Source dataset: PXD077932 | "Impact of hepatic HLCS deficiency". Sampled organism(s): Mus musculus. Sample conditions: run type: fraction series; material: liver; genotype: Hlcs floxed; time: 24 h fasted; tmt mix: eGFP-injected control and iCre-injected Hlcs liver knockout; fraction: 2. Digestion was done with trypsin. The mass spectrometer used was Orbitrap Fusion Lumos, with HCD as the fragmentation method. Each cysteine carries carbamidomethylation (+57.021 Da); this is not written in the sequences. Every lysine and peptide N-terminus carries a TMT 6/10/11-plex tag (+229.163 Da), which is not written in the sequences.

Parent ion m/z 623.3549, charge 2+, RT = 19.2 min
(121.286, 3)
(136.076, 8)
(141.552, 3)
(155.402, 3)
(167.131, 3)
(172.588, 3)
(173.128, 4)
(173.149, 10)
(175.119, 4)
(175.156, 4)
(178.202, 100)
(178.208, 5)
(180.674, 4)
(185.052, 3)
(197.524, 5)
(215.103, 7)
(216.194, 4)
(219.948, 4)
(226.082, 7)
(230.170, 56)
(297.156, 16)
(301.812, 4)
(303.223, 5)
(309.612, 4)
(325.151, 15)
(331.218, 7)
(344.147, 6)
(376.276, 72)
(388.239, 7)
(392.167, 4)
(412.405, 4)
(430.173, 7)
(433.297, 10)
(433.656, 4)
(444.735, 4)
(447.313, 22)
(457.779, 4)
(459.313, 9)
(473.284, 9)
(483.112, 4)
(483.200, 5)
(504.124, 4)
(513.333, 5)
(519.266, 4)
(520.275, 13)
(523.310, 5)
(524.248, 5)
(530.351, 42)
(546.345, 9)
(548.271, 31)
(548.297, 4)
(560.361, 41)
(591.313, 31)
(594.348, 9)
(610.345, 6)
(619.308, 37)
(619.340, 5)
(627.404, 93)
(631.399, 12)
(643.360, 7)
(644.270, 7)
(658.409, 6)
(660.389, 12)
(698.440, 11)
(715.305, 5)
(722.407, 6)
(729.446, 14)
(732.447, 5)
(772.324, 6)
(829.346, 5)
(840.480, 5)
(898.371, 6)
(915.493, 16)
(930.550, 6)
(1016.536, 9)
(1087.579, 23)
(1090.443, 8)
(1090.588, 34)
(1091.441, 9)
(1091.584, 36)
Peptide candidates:
1. TGCAPPGK [very high]
PTMs: only the fixed ones; Chemical formula: C48[13C]8H94N12[15N]2O15S; Theoretical neutral mass: 1244.6953 Da; Precursor error: -0.0 ppm; Intensity explained: 41%; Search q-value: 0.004; Source protein: Glycine N-methyltransferase (Gnmt, Q9QXF8); Protein's organism: Mus musculus; Peptide ends: one end was not made by the enzyme; Residues the ladder does not order: none
Peak identities: 230.170 [tag ion]; 303.223 [a1+]; 331.218 [b1+]; 376.276 [y1+]; 388.239 [b2+]; 433.297 [y2+]; 520.275 [a3+]; 530.351 [y3+]; 548.271 [b3+]; 591.313 [a4+]; 619.308 [b4+]; 627.404 [y4+]; 698.440 [y5+]; 915.493 [y7+]